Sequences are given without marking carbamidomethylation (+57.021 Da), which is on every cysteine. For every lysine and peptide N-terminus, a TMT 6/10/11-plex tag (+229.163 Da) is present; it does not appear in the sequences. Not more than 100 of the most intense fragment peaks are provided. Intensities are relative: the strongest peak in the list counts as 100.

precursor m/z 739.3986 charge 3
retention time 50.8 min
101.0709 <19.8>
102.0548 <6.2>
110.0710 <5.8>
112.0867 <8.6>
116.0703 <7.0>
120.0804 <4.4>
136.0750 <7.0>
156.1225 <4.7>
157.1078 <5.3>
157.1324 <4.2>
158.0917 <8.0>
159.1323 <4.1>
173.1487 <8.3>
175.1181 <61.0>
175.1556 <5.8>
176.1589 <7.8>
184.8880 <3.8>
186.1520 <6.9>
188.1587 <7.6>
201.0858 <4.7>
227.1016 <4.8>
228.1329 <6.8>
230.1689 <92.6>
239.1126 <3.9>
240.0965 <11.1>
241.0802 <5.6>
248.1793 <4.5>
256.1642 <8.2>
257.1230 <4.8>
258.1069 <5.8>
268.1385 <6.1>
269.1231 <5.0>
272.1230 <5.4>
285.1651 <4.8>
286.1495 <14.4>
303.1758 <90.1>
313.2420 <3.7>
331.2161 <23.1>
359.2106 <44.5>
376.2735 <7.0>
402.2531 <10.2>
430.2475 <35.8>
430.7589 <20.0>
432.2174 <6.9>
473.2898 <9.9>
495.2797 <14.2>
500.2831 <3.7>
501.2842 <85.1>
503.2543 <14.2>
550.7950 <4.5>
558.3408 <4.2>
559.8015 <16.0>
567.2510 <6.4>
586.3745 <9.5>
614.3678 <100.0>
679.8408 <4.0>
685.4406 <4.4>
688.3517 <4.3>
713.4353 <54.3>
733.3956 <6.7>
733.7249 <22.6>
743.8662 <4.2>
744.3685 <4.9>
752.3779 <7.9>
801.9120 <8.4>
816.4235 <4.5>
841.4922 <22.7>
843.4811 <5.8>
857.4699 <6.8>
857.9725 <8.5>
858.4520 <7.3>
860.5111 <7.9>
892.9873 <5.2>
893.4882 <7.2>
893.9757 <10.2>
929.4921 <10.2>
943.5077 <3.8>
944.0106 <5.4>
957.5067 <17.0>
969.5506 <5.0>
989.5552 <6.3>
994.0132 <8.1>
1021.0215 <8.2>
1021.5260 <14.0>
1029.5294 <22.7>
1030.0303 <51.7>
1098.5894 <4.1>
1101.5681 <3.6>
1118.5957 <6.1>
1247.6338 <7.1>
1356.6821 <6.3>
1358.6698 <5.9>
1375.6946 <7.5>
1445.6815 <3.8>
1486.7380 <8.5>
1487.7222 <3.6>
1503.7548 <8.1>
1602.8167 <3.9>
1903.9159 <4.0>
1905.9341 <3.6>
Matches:
1. EAALVQQEEEKAEQR (99%)
Molecular formula: C88[13C]8H160N24[15N]2O33
Error: -5.0 ppm
Explained intensity: 80%
Bonds covered: 14 of 14
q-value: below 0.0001
From protein: Spliceosome associated factor 3, U4/U6 recycling protein (Sart3, Q9JLI8)
Order not shown by the fragments: none
Fragment matches:
ion	m/z
b4	614.3678
intact tag	230.1689
y2	303.1758
b3	501.2842
y1	175.1181
b5	713.4353
b1	359.2106
b2	430.2475
a1	331.2161
b6	841.4922
prec-NH3(3+)	733.7249
y5(2+)	430.7589
immonium Q	101.0709
b13(2+)	957.5067
y7(2+)	559.8015
y2-NH3	286.1495
y4	503.2543
y6(2+)	495.2797
int(QE-H2O)	240.0965
a2	402.2531
y14(2+)	929.4921
y13(2+)	893.9757
a3	473.2898
a4	586.3745
immonium R-NH3	112.0867
b11(2+) M+1	857.9725
y10-NH3	1486.7380
y11(2+)	801.9120
int(AAL)	256.1642
y10	1503.7548
y1-NH3	158.0917
y5	860.5111
y10(2+)	752.3779
y9	1375.6946
y12(2+)	858.4520
b12(2+) M+1	893.4882
y8	1247.6338
y3	432.2174
int(VQ)	228.1329
b11(2+)	857.4699
prec-H2O(3+)	733.3956
y6	989.5552
b10	1356.6821
immonium E	102.0548
y7	1118.5957
y9-NH3	1358.6698
int(QE)	258.1069
y5-NH3	843.4811
y1-H2O	157.1078
b12(2+)	892.9873
b7	969.5506
y10-NH3(2+) M+1	744.3685
y2-H2O	285.1651
int(QQ)	257.1230
int(AE)	201.0858
y7-H2O(2+)	550.7950
a5	685.4406
y9(2+)	688.3517
int(EKA)	558.3408
y10-NH3(2+)	743.8662
b8	1098.5894
y9-NH3(2+)	679.8408
y11	1602.8167
y7-NH3	1101.5681

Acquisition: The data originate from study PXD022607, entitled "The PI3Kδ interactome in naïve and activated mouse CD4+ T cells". Sample origin: Mus musculus. Recorded for this sample: material: CD4+ T cell blasts; extract: streptavidin affinity purification; mixed: p110δ-AviTag vs control pull-down, unstimulated vs TCR-stimulated. The peptides come from proteins digested with trypsin. Peptides were fragmented with HCD and the spectra were recorded on Q Exactive Plus.